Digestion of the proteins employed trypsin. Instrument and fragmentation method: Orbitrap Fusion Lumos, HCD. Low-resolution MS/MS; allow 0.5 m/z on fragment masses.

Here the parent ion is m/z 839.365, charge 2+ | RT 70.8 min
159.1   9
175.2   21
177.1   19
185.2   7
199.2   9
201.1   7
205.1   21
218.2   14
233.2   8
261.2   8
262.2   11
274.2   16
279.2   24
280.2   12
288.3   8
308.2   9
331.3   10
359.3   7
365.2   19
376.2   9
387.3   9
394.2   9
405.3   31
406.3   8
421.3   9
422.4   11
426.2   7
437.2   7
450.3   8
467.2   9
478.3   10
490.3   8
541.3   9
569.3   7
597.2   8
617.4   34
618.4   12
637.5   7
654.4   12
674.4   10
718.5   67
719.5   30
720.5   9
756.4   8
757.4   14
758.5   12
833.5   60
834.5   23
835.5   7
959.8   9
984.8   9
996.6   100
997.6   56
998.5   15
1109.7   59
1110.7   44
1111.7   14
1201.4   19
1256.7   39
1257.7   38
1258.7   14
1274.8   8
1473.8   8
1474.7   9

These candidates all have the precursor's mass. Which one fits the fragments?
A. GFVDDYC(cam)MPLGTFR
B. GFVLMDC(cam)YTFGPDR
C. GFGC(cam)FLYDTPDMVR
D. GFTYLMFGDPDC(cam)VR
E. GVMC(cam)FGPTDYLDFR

C - GFGC(cam)FLYDTPDMVR. Matched b and y ions: 3 for A, 4 for B, 14 for C, 4 for D and 3 for E.

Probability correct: 90%
Peak assignments: y1 175.2; a2 177.1; b2 205.1; b3 262.2; y2 274.2; y3-H2O 387.3; a4 394.2; y3 405.3; y3 isotope 406.3; b4 422.4; a5 541.3; b5 569.3; y5 617.4; y5 isotope 618.4; a6 654.4; y6 718.5; y6 isotope 719.5; y7 833.5; y7 isotope 834.5; y8 996.6; y8 isotope 997.6; y9 1109.7; y9 isotope 1110.7; y10 1256.7; y10 isotope 1257.7; y12 1473.8; y12 isotope 1474.7